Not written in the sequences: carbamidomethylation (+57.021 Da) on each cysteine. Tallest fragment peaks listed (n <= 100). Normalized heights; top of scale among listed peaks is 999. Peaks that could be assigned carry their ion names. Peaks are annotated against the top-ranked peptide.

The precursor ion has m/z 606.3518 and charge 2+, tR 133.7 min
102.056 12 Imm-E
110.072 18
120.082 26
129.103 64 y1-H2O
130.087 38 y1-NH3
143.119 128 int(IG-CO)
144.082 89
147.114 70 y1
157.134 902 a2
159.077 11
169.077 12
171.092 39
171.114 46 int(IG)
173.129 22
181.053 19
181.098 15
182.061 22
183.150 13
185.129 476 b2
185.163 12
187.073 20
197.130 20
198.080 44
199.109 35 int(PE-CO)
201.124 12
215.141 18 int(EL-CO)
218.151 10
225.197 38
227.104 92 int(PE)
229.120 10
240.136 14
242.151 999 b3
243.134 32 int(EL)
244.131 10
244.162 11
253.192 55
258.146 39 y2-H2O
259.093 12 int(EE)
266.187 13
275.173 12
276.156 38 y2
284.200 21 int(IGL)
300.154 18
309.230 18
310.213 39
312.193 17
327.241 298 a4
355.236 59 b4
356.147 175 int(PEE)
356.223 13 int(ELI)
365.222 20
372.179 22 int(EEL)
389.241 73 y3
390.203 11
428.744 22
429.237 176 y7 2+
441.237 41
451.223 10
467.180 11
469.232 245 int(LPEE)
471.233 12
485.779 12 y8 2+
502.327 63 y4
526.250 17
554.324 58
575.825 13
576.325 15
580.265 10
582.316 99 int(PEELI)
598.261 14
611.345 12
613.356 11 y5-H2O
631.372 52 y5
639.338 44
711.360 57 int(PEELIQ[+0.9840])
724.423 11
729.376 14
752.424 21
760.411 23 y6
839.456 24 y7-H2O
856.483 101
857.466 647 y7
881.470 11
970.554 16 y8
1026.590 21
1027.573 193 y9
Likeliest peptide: AIGLPEELIQ[+0.9840]K (almost certain, 99%)
Modified residues: deamidation on Q10
Monoisotopic mass: 1210.6809 Da
Precursor error: +6.7 ppm
Share of listed intensity explained: 82%
Precursor neutral mass: 1210.689 Da
Order taken from the database: A1-I2

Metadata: Source organism: Homo sapiens. Sample details: method: Q Exactive, LC-MS/MS. For digestion, trypsin was used. The peptide ions were fragmented by HCD.